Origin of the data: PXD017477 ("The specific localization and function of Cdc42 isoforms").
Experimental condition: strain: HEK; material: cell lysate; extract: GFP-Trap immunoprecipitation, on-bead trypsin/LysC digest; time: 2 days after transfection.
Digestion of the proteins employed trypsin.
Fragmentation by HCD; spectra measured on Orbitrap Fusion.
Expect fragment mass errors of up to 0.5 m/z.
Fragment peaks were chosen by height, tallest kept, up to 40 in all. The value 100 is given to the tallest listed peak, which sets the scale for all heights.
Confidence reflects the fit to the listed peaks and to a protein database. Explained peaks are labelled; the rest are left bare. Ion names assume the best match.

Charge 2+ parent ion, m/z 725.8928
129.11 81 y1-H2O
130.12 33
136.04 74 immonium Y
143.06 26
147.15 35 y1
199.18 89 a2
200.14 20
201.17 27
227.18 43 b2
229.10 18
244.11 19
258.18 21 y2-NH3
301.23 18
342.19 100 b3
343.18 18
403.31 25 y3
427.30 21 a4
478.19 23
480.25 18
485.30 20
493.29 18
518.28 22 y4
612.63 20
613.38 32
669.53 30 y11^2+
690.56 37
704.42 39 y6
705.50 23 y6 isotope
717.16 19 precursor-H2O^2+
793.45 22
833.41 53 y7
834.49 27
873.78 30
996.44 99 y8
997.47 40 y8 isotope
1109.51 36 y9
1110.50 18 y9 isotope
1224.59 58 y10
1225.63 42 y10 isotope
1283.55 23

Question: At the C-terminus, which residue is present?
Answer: The residue is lysine (K).

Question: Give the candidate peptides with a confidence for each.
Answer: LLDLYESVDKQK
Chance of being right: 99%
Alternatives: none